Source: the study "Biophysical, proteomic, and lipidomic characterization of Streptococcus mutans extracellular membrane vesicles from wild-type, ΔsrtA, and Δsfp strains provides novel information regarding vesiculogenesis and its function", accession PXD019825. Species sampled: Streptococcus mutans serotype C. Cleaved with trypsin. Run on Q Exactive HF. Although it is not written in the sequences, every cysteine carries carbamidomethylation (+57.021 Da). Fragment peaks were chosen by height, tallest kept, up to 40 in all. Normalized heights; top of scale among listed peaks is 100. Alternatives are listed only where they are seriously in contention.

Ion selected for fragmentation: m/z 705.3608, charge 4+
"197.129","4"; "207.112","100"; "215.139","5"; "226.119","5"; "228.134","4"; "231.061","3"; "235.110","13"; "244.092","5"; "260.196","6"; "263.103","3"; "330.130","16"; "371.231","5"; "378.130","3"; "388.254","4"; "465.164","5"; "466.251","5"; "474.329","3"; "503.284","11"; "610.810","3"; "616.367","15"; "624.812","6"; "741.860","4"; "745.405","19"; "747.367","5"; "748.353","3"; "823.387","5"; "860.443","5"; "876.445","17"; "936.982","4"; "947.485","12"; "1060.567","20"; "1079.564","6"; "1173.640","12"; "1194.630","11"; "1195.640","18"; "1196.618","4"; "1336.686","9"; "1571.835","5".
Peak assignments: 207.112 is a(2)+, 231.061 is int(DD), 235.110 is b(2)+, 244.092 is int(DQ), 260.196 is y(2)+, 263.103 is int(FD), 330.130 is int(DDV), 371.231 is y(3)-NH3+, 378.130 is int(FDD), 388.254 is y(3)+, 465.164 is b(4)+, 503.284 is y(4)+, 616.367 is y(5)+, 624.812 is b(12)++, 741.860 is b(14)++, 745.405 is y(6)+, 823.387 is b(15)++, 876.445 is y(7)+, 947.485 is y(8)+, 1060.567 is y(9)+, 1173.640 is y(10)+, 1336.686 is b(24)++
Likeliest peptide: SFDDVVDKTGIAPHYILAMELDQLK
Certainty: firm
Modifications: none; Chemical formula: C127H200N30O40S; Bond coverage: 14 of 24; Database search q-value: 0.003; Protein's organism: Streptococcus mutans; Precursor neutral mass: 2817.414 Da